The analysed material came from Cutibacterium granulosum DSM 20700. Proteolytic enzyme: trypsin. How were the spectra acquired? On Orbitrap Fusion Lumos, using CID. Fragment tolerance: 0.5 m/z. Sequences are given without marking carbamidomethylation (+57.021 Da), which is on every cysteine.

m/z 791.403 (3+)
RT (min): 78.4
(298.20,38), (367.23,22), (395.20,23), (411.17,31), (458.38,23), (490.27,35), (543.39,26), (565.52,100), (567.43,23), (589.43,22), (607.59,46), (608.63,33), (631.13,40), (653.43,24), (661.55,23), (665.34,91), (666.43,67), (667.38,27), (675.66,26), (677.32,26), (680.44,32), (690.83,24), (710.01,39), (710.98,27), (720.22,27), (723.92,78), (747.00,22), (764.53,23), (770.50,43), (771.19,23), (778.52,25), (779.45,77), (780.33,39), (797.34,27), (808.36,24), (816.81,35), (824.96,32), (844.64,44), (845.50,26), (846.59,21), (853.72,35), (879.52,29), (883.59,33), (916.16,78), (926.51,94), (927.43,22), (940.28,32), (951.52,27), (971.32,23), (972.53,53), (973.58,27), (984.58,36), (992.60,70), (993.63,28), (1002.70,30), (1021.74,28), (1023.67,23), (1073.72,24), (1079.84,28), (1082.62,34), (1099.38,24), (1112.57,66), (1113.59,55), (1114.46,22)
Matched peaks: 395.20 [y3]; 779.45 [y7]; 926.51 [y8]; 1112.57 [y9]; 690.83 [y11++]; 916.16 [y15++]; 972.53 [y16++]; 1079.84 [y18++]; 720.22 [y18+++]; 808.36 [b7]; 992.60 [b9]; 565.52 [b10++]; 631.13 [b11++]; 723.92 [b12++]; 797.34 [b13++]; 883.59 [b15++]; 940.28 [b16++]; 298.20 [b3-H2O]; 589.43 [y5-H2O or b15+++]; 780.33 [y7 isotope]; 927.43 [y8 isotope]; 993.63 [b9 isotope]
Sequences that fit:
1. DVTILHELAHMWFGDLVTM(ox)K - 90%
PTMs: oxidation on M19 | Matched intensity: 43% | Backbone bonds with an ion: 12 of 19 | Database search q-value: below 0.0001